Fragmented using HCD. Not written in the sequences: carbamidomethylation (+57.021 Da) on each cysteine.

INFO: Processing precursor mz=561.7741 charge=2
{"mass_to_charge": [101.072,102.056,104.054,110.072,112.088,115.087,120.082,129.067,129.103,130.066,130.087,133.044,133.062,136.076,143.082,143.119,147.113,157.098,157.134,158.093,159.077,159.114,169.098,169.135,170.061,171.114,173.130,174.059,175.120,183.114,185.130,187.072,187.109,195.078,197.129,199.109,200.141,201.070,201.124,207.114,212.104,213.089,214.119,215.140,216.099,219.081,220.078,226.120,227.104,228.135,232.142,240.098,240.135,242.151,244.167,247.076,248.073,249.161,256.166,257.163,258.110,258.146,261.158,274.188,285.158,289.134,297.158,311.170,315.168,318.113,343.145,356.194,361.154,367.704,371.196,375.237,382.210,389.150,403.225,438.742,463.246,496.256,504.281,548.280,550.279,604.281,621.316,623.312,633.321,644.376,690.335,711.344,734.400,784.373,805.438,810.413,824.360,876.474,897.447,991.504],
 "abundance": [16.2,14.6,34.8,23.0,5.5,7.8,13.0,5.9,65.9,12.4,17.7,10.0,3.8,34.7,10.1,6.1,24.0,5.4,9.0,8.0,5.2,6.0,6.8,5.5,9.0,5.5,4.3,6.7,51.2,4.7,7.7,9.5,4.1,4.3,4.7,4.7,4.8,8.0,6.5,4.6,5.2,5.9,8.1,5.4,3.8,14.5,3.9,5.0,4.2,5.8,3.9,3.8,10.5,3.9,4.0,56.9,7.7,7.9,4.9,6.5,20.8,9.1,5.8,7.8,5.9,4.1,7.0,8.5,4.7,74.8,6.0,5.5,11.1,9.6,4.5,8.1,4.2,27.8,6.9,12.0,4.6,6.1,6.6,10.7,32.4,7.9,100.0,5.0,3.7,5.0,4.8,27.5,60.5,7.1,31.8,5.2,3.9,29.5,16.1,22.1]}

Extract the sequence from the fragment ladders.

Precursor (2+) at m/z 561.7741: neutral mass 1121.534 Da.

y series, C-terminal residue first, counted from water plus a proton (19.018):
y1 175.120: +156.102 = R
y3 463.246: +288.126 = possibly C(+57.02) + K (order not shown)
y4 550.279: +87.033 = S
y5 621.316: +71.037 = A
y6 734.400: +113.084 = L/I
y7 805.438: +71.038 = A
y8 876.474: +71.036 = A
y9 991.504: +115.030 = D
Last y -> MH+ (whole peptide): 131.04 = M

In the b series, reading runs from the N-terminus and begins at a proton (1.007):
b2 247.076: +246.069 = possibly D + M (order not shown)
b3 318.113: +71.037 = A
b4 389.150: +71.037 = A

The steps fix MDAALAS(288.126 Da)R, where a mass stands for residues that they leave open. Leu and Ile weigh the same, so both are written L.

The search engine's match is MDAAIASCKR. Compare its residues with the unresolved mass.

288.126 Da is C[+57.0215]K, whose residues add up to 288.126.
Total: 1121.532 Da calculated, 1121.534 Da from the precursor.

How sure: 99%
Peaks accounted for:
| m/z | ion |
|---|---|
| 104.054 | M immonium |
| 112.088 | R-NH3 immonium |
| 115.087 | int. AA-CO |
| 133.044 | C(cam) immonium |
| 143.082 | int. AA |
| 157.134 | int. AI-CO |
| 158.093 | y1-NH3 |
| 159.077 | int. AS |
| 175.120 | y1 |
| 185.130 | int. AI |
| 187.072 | int. DA |
| 219.081 | a2 |
| 220.078 | int. SC-CO |
| 247.076 | b2 |
| 248.073 | int. SC |
| 256.166 | int. AAI |
| 258.110 | int. DAA |
| 289.134 | int. CK |
| 318.113 | b3 |
| 361.154 | a4 |
| 367.704 | y6 2+ |
| 371.196 | int. DAAI |
| 389.150 | b4 |
| 403.225 | y7 2+ |
| 438.742 | y8 2+ |
| 463.246 | y3 |
| 496.256 | y9 2+ |
| 550.279 | y4 |
| 621.316 | y5 |
| 734.400 | y6 |
| 805.438 | y7 |
| 876.474 | y8 |
| 991.504 | y9 |